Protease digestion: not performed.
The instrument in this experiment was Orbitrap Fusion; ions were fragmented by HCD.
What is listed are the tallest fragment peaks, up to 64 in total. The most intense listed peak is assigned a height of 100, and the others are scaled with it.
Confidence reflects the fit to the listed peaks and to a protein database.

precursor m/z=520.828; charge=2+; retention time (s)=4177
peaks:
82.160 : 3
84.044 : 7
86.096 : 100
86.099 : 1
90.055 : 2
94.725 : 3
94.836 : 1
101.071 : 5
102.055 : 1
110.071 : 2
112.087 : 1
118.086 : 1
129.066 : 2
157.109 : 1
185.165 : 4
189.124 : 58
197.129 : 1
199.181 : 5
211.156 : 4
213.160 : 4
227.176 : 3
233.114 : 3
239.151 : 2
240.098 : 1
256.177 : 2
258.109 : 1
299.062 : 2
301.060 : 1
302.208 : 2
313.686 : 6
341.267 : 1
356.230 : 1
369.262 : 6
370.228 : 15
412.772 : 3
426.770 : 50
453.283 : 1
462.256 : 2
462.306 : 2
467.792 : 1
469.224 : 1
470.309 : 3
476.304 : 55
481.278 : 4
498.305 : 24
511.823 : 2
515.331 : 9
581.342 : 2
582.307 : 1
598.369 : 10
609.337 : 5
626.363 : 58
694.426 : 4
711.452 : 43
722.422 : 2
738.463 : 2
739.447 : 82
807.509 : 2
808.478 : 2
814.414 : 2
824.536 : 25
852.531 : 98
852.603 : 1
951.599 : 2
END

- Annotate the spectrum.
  {"y1": 90.055, "y2": 189.124, "y3": 302.208, "b2": 256.177, "b3": 369.262, "b4": 498.305, "b5": 626.363, "b5^2": 313.686, "b6": 739.447, "b6^2": 370.228, "b7": 852.531, "b7^2": 426.770, "b8": 951.599, "b8^2": 476.304, "b2-NH3": 239.151, "b4-NH3": 481.278, "b5-NH3": 609.337, "b6-NH3": 722.422, "b8-NH3^2": 467.792, "a3": 341.267, "a4": 470.309, "a5": 598.369, "a6": 711.452, "a7": 824.536, "p-H2O^2": 511.823, "internal-VL-CO": 185.165, "internal-LI-CO": 199.181, "internal-VL": 213.160, "internal-LI": 227.176, "internal-EQ-H2O": 240.098, "internal-EQ": 258.109, "Imm-E-H2O": 84.044, "Imm-L/I": 86.096, "Imm-Q": 101.071, "Imm-E": 102.055, "Imm-R-NH3": 112.087}

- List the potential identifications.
  RVLEQLIVA [confident]

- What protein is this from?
  DNA-dependent protein kinase catalytic subunit (PRKDC, P78527), residues 1712 to 1720.